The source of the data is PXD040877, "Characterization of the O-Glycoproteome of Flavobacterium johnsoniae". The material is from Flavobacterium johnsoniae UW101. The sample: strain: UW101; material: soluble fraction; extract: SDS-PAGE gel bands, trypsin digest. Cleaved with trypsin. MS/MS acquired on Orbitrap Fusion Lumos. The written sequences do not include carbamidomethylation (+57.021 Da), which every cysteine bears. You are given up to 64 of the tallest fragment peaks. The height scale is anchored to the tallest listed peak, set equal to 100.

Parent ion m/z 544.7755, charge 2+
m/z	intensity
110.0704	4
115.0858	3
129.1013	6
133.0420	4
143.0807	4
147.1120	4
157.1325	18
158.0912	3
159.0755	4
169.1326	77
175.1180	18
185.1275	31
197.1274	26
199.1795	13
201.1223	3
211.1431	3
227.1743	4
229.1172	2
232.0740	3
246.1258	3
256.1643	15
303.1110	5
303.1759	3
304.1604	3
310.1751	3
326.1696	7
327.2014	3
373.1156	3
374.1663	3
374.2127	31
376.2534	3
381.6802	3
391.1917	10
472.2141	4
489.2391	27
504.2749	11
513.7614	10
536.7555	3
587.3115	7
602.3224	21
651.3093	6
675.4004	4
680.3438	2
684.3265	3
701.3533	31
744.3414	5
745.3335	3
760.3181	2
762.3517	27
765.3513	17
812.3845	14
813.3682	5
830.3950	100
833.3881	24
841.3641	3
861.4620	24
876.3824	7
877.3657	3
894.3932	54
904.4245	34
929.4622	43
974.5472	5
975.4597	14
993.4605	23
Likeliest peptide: LAAACLDAQR
Confidence in the match: 0.99
Not ruled out: none
PTMs: only the fixed ones | Monoisotopic mass: 1087.5444 Da | Precursor mass error: -7.3 ppm | Matched intensity: 34% | Cleavages seen: 9 of 9 | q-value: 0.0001 | Protein: Acyl-CoA dehydrogenase domain protein (Fjoh_4756, A5FAM0) | Protein positions: 273-282 | Observed mass: 1087.536 Da | Order not fixed by the main ion series: none
Assigned peaks:
Imm-C(cam): 133.0420
a2: 157.1325
y1-NH3: 158.0912
y1: 175.1180
b2: 185.1275
b3: 256.1643
AAC internal: 303.1110
y2: 303.1759
b4: 327.2014
y3: 374.2127
y6++: 381.6802
y4-NH3: 472.2141
y4: 489.2391
y5: 602.3224
y6-H2O: 744.3414
y6: 762.3517
y7: 833.3881
y8: 904.4245
y9: 975.4597